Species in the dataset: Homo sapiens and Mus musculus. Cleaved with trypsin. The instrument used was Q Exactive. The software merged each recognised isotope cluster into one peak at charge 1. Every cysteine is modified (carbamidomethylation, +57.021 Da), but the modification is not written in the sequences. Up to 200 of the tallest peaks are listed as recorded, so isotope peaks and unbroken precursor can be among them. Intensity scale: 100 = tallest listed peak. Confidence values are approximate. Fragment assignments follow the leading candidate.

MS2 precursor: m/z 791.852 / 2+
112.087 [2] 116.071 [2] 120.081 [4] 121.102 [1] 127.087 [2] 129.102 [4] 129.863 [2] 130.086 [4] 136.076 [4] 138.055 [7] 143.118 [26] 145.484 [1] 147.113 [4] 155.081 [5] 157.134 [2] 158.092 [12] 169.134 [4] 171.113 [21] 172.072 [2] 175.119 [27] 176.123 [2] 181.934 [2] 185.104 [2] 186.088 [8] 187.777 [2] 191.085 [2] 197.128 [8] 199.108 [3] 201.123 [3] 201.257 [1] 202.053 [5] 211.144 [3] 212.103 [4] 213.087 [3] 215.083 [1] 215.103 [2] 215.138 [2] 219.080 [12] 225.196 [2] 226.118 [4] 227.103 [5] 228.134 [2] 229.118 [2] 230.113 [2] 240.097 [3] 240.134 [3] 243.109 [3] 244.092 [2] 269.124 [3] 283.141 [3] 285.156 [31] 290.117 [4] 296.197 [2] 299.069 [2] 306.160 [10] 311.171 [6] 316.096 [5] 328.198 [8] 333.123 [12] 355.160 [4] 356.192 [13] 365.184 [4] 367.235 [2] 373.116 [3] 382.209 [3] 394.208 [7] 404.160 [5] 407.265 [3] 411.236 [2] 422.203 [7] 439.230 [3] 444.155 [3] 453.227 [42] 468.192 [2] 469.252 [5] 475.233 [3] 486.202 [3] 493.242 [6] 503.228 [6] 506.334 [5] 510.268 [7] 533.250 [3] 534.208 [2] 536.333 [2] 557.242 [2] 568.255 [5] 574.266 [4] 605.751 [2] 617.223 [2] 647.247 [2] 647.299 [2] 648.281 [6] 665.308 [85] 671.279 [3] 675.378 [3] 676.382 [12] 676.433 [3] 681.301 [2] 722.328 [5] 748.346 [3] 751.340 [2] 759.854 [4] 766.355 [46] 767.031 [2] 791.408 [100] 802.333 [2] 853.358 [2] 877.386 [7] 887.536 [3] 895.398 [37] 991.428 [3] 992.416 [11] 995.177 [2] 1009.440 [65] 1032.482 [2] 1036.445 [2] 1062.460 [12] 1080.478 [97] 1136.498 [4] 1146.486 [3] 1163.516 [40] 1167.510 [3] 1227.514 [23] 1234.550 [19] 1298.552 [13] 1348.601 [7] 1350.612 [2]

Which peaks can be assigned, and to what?
* 175.119 = y1+
* 306.160 = y2+
* 453.227 = y3+
* 568.255 = y4+
* 665.308 = y5+
* 766.355 = y6+
* 895.398 = y7+
* 1009.440 = y8+
* 1080.478 = y9+
* 1227.514 = y10+
* 1298.552 = y11+
* 171.113 = b2+
* 285.156 = b3+
* 356.192 = b4+
* 503.228 = b5+
* 574.266 = b6+
* 158.092 = y1-NH3+
* 647.299 = y5-H2O+
* 648.281 = y5-NH3+
* 748.346 = y6-H2O+
* 877.386 = y7-H2O+
* 991.428 = y8-H2O+
* 992.416 = y8-NH3+
* 1062.460 = y9-H2O+
* 1163.516 = y10-CH4SO+
* 605.751 = y10-NH3++
* 1234.550 = y11-CH4SO+
* 1348.601 = y12-CH4SO+
* 439.230 = b5-CH4SO+
* 486.202 = b5-NH3+
* 510.268 = b6-CH4SO+
* 557.242 = b6-NH3+
* 671.279 = b7-NH3+
* 143.118 = a2+
* 328.198 = a4+
* 475.233 = a5+
* 759.854 = precursor-CH4SO++
* 186.088 = NA internal
* 191.085 = AM(+15.99)-CO internal
* 199.108 = TP internal
* 213.087 = PD internal
* 219.080 = AM(+15.99) internal
* 228.134 = LN internal
* 244.092 = NE internal
* 290.117 = AM(+15.99)A internal
* 333.123 = NAM(+15.99) internal
* 404.160 = NAM(+15.99)A internal
* 112.087 = imm. R-NH3
* 120.081 = imm. F
* 176.123 = y1+ isotope

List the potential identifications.
#1 GLNAM(+15.99)ANETPDFMR 99%

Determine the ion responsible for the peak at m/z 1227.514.
Ion: y10+. m/z: 1227.514. Corresponds to the last 10 residues (MANETPDFMR), charge 1+.

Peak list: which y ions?
y1, y2, y3, y4, y5, y6, y7, y8, y9, y10 and y11.

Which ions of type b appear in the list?
b2, b3, b4, b5 and b6.

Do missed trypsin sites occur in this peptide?
Missed cleavages: none.